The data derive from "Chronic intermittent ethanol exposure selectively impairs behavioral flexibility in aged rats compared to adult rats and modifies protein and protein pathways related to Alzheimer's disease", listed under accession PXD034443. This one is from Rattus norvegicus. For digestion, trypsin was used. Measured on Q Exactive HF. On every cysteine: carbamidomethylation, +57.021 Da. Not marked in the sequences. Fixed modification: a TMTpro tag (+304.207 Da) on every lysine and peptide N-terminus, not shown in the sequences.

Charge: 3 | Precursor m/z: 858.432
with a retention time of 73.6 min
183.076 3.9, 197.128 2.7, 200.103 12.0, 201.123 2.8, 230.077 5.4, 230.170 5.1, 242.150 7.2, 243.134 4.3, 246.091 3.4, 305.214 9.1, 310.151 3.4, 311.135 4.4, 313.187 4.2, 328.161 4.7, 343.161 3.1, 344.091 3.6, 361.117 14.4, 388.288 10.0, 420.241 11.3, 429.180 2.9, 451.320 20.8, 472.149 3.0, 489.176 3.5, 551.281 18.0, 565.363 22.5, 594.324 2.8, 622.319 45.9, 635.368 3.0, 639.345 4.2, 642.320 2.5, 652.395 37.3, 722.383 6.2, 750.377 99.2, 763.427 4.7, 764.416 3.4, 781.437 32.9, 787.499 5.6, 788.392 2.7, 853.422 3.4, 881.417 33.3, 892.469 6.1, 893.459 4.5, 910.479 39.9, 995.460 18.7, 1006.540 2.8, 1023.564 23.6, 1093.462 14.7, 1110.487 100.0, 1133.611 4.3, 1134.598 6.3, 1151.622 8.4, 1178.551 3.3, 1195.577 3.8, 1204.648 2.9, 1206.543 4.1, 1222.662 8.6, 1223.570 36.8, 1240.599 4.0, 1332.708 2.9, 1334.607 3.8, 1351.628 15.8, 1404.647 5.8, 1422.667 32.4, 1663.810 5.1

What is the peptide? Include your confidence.
- DMAQMNDLQAQLEESNK, near certain, 99%

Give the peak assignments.
200.103 internal AQ, 230.077 internal ND, 242.150 internal LQ, 243.134 internal LE, 246.091 internal MN, 305.214 tag ion, 313.187 internal LQA, 328.161 internal QAQ, 343.161 internal NDL, 361.117 internal MND, 420.241 b1, 451.320 y1, 489.176 internal QMND, 551.281 b2, 565.363 y2, 594.324 a3, 622.319 b3, 635.368 y3-NH3, 652.395 y3, 722.383 a4, 750.377 b4, 763.427 y4-H2O, 764.416 y4-NH3, 781.437 y4, 853.422 a5, 881.417 b5, 892.469 y5-H2O, 893.459 y5-NH3, 910.479 y5, 995.460 b6, 1006.540 y6-NH3, 1023.564 y6, 1093.462 b7-NH3, 1110.487 b7, 1133.611 y7-H2O, 1134.598 y7-NH3, 1151.622 y7, 1195.577 a8, 1204.648 y8-H2O, 1206.543 b8-NH3, 1222.662 y8, 1223.570 b8, 1332.708 y9-H2O, 1334.607 b9-NH3, 1351.628 b9, 1404.647 b10-H2O, 1422.667 b10, 1663.810 b12

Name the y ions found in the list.
y1, y2, y3, y4, y5, y6, y7 and y8.

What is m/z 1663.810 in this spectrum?
The signal at m/z 1663.810 corresponds to b12, namely the first 12 residues (DMAQMNDLQAQL), charge 1+.

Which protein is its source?
Unconventional myosin-XVIIIa (Myo18a, D3ZFD0), residues 1762 to 1778.

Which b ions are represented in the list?
b1, b2, b3, b4, b5, b6, b7, b8, b9, b10 and b12.